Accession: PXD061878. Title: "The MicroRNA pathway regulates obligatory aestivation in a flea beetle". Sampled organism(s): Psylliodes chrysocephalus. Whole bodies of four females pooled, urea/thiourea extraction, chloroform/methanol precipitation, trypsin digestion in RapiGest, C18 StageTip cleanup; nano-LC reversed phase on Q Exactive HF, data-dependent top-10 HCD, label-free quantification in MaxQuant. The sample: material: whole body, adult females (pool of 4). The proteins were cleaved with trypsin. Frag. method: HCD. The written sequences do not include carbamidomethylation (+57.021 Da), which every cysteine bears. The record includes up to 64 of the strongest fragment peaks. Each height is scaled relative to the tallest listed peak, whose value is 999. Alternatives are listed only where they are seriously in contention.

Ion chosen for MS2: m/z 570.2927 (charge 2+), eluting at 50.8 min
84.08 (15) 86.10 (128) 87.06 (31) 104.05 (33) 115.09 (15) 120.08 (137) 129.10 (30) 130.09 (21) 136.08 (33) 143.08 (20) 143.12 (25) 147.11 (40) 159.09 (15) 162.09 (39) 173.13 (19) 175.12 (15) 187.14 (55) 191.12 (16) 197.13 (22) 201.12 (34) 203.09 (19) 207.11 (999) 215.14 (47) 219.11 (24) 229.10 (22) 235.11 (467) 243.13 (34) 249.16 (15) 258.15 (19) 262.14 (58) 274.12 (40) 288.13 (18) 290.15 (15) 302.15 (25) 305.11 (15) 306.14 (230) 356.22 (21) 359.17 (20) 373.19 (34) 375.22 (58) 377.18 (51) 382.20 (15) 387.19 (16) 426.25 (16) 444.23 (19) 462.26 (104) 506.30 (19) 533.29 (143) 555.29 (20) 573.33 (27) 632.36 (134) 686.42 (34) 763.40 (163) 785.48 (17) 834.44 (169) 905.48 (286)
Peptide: SFAAMVASLDK, probability 99%
Modified residues: none
Mass error: +1.4 ppm
Explained intensity: 87%
Backbone bonds with an ion: 9 of 10
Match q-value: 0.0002
Organism: Psylliodes chrysocephalus
Residues the ladder does not order: S1-F2
Annotation:
84.08 (15) [immonium K-NH3] 86.10 (128) [immonium L/I] 87.06 (31) [?] 104.05 (33) [immonium M] 115.09 (15) [int. AA-CO] 120.08 (137) [immonium F] 129.10 (30) [y1-H2O] 130.09 (21) [y1-NH3] 136.08 (33) [?] 143.08 (20) [int. AA] 143.12 (25) [?] 147.11 (40) [y1] 159.09 (15) [?] 162.09 (39) [?] 173.13 (19) [int. SL-CO] 175.12 (15) [?] 187.14 (55) [?] 191.12 (16) [int. FA-CO] 197.13 (22) [?] 201.12 (34) [int. SL] 203.09 (19) [int. AM] 207.11 (999) [a2] 215.14 (47) [?] 219.11 (24) [int. FA] 229.10 (22) [?] 235.11 (467) [b2] 243.13 (34) [?] 249.16 (15) [?] 258.15 (19) [y5-H2O²⁺] 262.14 (58) [y2] 274.12 (40) [int. AAM] 288.13 (18) [b3-H2O] 290.15 (15) [int. FAA] 302.15 (25) [int. AMV] 305.11 (15) [?] 306.14 (230) [b3] 356.22 (21) [?] 359.17 (20) [b4-H2O] 373.19 (34) [int. AAMV] 375.22 (58) [y3] 377.18 (51) [b4] 382.20 (15) [y7²⁺] 387.19 (16) [int. ASLD] 426.25 (16) [?] 444.23 (19) [?] 462.26 (104) [y4] 506.30 (19) [?] 533.29 (143) [y5] 555.29 (20) [?] 573.33 (27) [?] 632.36 (134) [y6] 686.42 (34) [?] 763.40 (163) [y7] 785.48 (17) [?] 834.44 (169) [y8] 905.48 (286) [y9]